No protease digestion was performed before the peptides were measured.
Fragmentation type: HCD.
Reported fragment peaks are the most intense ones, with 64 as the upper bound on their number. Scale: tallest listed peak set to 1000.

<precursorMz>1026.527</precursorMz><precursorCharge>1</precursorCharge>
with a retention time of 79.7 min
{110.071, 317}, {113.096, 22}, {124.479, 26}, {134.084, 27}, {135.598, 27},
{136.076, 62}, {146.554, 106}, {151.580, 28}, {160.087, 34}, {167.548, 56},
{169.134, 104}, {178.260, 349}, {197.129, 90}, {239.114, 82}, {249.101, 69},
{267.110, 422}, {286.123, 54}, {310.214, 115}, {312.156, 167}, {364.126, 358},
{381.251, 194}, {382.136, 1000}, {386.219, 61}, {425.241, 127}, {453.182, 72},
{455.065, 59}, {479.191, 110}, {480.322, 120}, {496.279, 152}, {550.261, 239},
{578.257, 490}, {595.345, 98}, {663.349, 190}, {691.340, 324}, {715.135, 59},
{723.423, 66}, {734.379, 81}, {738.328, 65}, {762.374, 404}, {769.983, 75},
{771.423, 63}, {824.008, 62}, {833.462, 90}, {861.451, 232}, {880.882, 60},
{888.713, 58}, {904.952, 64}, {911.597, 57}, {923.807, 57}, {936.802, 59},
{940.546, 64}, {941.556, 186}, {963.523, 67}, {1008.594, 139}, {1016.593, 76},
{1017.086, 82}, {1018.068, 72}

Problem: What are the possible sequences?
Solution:
1. HEDPVIAVF [firm, 99%]

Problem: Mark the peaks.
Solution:
  267.110 b2
  382.136 b3
  479.191 b4
  578.257 b5
  691.340 b6
  762.374 b7
  861.451 b8
  239.114 a2
  550.261 a5
  663.349 a6
  734.379 a7
  169.134 int. PV-CO
  197.129 int. PV
  310.214 int. PVI
  312.156 int. DPV
  381.251 int. PVIA
  425.241 int. DPVI
  480.322 int. PVIAV
  110.071 imm. H

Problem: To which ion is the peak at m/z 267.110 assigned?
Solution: m/z 267.110 is due to b2, that is, the first 2 residues (HE), charge 1+.

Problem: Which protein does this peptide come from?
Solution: GATOR1 complex protein NPRL3 (NPRL3, Q12980), residues 556 to 564.

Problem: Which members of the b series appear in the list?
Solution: b2, b3, b4, b5, b6, b7 and b8.